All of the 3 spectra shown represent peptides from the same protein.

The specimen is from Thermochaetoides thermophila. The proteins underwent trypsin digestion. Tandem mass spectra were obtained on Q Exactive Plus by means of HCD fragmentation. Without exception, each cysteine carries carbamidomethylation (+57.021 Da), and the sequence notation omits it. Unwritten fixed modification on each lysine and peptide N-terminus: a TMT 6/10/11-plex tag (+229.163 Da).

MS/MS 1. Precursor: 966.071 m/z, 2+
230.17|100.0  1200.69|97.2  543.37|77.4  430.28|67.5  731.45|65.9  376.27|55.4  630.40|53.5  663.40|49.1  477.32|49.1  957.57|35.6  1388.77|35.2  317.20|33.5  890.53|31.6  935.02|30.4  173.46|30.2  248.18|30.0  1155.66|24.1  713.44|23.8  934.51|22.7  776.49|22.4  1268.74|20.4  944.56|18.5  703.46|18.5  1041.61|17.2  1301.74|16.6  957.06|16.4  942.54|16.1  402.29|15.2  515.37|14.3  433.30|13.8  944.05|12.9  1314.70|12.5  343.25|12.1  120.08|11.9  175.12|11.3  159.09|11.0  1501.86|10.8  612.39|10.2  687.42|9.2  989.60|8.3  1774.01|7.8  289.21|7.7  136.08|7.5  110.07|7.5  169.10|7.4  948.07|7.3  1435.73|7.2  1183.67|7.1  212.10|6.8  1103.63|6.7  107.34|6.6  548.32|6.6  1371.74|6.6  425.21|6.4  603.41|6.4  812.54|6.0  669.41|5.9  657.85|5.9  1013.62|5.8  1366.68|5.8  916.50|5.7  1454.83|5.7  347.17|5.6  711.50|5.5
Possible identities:
* SLISTPNVNLWTK (almost certain, 99%)
Peak assignments: W immonium 159.09, internal PN 212.10, cleaved tag 230.17, a1 289.21, b1 317.20, y1 376.27, a2 402.29, internal PNVN 425.21, b2 430.28, y2 477.32, a3 515.37, b3 543.37, b4-H2O 612.39, b4 630.40, y3 663.40, a5 703.46, b5-H2O 713.44, b5 731.45, y4 776.49, y5 890.53, b7 942.54, prec-H2O++ 957.06, prec-NH3++ 957.57, y6 989.60, a8 1013.62, b8 1041.61, y7 1103.63, b9 1155.66, y8-NH3 1183.67, y8 1200.69, b10 1268.74, y9 1301.74, y10-NH3 1371.74, y10 1388.77, b11 1454.83, y11 1501.86

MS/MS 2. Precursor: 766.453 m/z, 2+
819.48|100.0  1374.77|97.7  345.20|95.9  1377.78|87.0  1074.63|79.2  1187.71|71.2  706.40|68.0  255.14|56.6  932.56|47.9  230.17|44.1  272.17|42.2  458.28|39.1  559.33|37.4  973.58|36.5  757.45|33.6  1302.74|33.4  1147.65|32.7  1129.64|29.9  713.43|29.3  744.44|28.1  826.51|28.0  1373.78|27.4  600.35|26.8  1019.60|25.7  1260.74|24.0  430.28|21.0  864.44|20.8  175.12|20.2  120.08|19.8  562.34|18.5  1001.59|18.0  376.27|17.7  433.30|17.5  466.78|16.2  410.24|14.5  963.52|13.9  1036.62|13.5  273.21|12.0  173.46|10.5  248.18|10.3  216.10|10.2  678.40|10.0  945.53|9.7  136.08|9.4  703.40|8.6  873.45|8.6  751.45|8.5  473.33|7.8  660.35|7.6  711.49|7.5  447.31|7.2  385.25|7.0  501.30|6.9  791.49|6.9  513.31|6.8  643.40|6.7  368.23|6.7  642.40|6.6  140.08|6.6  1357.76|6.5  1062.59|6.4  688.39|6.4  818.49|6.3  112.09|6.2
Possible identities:
* DITFLLSQIPR (almost certain, 99%)
Peak assignments: R-NH3 immonium 112.09, F immonium 120.08, y1 175.12, internal SQ 216.10, cleaved tag 230.17, y2-NH3 255.14, y2 272.17, b1 345.20, y3-NH3 368.23, y3 385.25, a2 430.28, b2 458.28, y4 513.31, b3 559.33, y5 600.35, a4 678.40, b4-H2O 688.39, b4 706.40, y6 713.43, prec-H2O++ 757.45, a5 791.49, b5 819.48, y7 826.51, b6 932.56, y8 973.58, b7-H2O 1001.59, b7 1019.60, y9 1074.63, b8-H2O 1129.64, b8 1147.65, y10 1187.71, b9 1260.74

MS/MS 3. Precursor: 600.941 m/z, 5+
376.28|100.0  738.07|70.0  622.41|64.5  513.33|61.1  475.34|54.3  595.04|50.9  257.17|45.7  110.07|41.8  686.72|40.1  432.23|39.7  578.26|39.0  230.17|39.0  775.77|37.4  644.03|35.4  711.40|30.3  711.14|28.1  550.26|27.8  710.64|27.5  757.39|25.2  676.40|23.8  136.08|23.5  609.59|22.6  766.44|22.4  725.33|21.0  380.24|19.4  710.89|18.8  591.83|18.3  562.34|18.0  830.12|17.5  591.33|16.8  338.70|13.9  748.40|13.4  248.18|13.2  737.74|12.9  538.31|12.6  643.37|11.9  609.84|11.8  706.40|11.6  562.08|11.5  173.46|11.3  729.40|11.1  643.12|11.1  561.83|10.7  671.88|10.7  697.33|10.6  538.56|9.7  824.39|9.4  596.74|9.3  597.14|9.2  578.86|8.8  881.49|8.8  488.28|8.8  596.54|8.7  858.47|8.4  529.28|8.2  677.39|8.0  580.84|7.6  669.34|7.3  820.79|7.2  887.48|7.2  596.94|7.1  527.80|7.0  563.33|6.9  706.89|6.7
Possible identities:
* SDPLDLKDDKDQPGLYHK (almost certain, 99%)
Peak assignments: H immonium 110.07, Y immonium 136.08, cleaved tag 230.17, y2++ 257.17, y3++ 338.70, y1 376.28, b2 432.23, y2 513.33, y7-NH3++ 527.80, b3 529.28, b11+++ 644.03, b8++ 671.88, y3 676.40, b12+++ 686.72, b9++ 729.40, b14+++ 738.07, b5 757.39, b15+++ 775.77, b16+++ 830.12, y11++ 887.48

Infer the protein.
mRNA 3'-end-processing protein RNA14 (CTHT_0016880, G0S2D8, Chaetomium thermophilum).

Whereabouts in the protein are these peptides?
SLISTPNVNLWTK (235-247), SDPLDLKDDKDQPGLYHK (416-433), DITFLLSQIPR (912-922).

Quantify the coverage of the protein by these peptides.
Residues covered: 42; residues in the protein: 1112; coverage: 4%.